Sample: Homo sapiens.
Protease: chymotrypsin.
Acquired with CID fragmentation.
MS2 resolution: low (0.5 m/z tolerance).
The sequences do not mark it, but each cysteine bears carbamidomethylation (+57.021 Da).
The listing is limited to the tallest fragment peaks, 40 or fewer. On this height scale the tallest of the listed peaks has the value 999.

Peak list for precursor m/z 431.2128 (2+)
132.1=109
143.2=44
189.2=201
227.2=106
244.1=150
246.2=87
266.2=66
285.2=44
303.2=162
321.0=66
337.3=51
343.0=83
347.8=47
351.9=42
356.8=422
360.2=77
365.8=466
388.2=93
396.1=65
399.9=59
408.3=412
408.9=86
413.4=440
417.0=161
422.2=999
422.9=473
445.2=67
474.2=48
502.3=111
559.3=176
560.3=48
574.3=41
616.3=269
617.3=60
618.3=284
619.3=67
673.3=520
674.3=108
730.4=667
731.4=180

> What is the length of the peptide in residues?
The peptide has 11 residues.

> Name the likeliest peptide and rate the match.
  SRSGGGGGGGL [0.99]

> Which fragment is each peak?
[(422.2, "precursor-H2O 2+"), (730.4, "b10"), (673.3, "b9"), (365.8, "b10 2+"), (618.3, "y9"), (616.3, "b8"), (189.2, "y2"), (731.4, "b10 M+1"), (559.3, "b7"), (303.2, "y4 or a3"), (244.1, "b2"), (502.3, "b6"), (132.1, "y1"), (674.3, "b9 M+1"), (227.2, "b2-NH3"), (388.2, "b4"), (246.2, "y3"), (619.3, "y9 M+1"), (445.2, "b5"), (617.3, "b8 M+1"), (560.3, "b7 M+1"), (285.2, "y4-H2O")]

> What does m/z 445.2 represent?
m/z 445.2 is due to b5, that is, the first 5 residues (SRSGG), charge 1+.

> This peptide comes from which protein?
Keratin, type I cytoskeletal 9 (KRT9, P35527), residues 12 to 22.

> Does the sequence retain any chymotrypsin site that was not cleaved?
Missed sites: 0.